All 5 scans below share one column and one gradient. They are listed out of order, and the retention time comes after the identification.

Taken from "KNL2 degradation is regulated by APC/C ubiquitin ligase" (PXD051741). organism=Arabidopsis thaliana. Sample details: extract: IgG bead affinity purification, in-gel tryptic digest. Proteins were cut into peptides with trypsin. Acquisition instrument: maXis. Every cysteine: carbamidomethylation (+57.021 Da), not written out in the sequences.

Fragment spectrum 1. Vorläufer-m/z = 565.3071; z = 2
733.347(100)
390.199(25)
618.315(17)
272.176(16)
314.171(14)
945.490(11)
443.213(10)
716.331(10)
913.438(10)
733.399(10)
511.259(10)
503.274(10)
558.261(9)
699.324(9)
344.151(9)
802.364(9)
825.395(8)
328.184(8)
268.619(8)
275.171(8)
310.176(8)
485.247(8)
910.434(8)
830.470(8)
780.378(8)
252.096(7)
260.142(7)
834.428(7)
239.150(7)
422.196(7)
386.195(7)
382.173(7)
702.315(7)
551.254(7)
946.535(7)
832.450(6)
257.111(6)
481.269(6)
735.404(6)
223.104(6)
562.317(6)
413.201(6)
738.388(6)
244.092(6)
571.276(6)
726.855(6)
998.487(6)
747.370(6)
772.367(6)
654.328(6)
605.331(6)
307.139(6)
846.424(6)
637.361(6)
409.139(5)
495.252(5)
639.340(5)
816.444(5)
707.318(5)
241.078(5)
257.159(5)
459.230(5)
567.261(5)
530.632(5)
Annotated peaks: y2 (275.17) | y3 (390.20) | y4 (503.27) | y5 (618.32) | y7 (816.44) | y8 (945.49) | b3 (314.17) | y2-H2O (257.16)
Plausible peptides: {"AIEVVDLDQK": "confident"}
Recorded at 36.4 min

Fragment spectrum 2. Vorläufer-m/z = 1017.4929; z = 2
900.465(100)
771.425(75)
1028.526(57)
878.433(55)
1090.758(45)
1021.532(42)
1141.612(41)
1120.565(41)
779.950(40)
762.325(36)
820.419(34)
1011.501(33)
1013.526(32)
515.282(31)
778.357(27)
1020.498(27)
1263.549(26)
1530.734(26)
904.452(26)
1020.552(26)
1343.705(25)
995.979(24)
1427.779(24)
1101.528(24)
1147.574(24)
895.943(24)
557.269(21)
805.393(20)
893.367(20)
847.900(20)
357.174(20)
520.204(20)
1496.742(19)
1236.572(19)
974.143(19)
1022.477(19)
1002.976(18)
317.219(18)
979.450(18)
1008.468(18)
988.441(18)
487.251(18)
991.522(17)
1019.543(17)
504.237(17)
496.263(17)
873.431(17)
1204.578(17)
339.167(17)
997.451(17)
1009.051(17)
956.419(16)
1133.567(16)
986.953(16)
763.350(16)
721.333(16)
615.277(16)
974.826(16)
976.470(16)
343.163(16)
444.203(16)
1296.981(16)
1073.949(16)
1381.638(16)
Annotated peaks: y3 (317.22) | y7 (771.43) | y8 (900.47) | y9 (1028.53) | y10 (1141.61) | y13 (1530.73) | y15++ (895.94) | b3 (357.17) | b4 (504.24) | b6 (762.33) | b7 (893.37) | b10 (1263.55) | y9-NH3 (1011.50) | b3-H2O (339.17) | b5-H2O (615.28) | b8-H2O (988.44) | precursor-H2O++ (1008.47)
Plausible peptides: {"ENLFEEMLQEPDEIAVK": "confident"}
Recorded at 69.0 min

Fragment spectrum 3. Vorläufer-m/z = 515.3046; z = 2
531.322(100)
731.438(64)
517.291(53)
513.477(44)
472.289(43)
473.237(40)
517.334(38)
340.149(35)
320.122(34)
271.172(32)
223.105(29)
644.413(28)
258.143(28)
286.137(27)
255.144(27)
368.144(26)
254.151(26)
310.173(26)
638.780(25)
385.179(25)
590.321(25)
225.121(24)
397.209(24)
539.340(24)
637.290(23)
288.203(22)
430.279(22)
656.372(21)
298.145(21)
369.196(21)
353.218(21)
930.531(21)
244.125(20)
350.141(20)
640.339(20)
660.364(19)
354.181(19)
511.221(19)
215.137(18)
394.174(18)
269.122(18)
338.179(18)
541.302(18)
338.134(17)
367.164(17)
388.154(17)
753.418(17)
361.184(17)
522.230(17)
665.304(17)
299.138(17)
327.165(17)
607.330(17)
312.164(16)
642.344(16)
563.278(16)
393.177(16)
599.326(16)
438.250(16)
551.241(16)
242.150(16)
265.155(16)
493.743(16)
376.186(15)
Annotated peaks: y2 (288.20) | y4 (430.28) | y5 (531.32) | y6 (644.41) | y7 (731.44) | y9 (930.53) | a3 (271.17)
Plausible peptides: {"VAQSITAAIR": "confident"}
Recorded at 28.6 min

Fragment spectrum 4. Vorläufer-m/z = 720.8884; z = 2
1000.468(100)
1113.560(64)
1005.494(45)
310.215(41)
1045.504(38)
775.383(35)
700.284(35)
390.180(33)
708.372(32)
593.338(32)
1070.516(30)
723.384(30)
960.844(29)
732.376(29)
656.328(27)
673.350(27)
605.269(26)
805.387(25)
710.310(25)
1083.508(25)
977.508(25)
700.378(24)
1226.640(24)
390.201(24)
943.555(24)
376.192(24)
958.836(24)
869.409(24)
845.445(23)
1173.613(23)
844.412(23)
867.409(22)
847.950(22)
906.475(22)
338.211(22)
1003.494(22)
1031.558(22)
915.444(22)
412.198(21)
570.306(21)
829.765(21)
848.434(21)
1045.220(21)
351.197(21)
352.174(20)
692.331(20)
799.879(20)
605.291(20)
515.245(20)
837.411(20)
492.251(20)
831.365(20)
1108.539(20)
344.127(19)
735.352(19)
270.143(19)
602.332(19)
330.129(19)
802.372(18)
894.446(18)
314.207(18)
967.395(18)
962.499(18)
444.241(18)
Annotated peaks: y5 (593.34) | y6 (708.37) | y7 (837.41) | y8 (1000.47) | y9 (1113.56) | y10 (1226.64) | b7 (848.43) | b3-H2O (310.22) | b8-H2O (977.51)
Plausible peptides: {"ITIIYEDFLSAR": "confident"}
Recorded at 59.5 min

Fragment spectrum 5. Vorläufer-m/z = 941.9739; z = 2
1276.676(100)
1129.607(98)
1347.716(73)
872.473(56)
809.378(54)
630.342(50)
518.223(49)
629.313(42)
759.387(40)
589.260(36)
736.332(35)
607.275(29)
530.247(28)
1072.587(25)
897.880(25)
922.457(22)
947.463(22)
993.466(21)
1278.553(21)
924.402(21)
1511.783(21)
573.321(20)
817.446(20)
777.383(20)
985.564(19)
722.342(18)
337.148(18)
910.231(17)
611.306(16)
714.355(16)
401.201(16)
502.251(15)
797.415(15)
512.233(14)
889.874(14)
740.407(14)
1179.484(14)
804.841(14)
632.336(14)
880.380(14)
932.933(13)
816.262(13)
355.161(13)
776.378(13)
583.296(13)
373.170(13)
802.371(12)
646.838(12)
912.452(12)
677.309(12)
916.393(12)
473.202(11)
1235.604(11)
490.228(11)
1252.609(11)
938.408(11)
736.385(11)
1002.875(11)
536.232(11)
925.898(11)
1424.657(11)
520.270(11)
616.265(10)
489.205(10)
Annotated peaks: y5 (573.32) | y6 (630.34) | y7 (759.39) | y8 (872.47) | y9 (985.56) | y10 (1072.59) | y11 (1129.61) | y12 (1276.68) | y13 (1347.72) | b4 (373.17) | b5 (536.23) | b6 (607.28) | y15-H2O++ (797.42) | b4-H2O (355.16) | b5-H2O (518.22) | b6-H2O (589.26) | b7-H2O (736.33) | b9-H2O (880.38) | b10-H2O (993.47) | b12-H2O (1235.60)
Plausible peptides: {"EAATYAFGSILEGPTIDK": "confident"}
Recorded at 57.6 min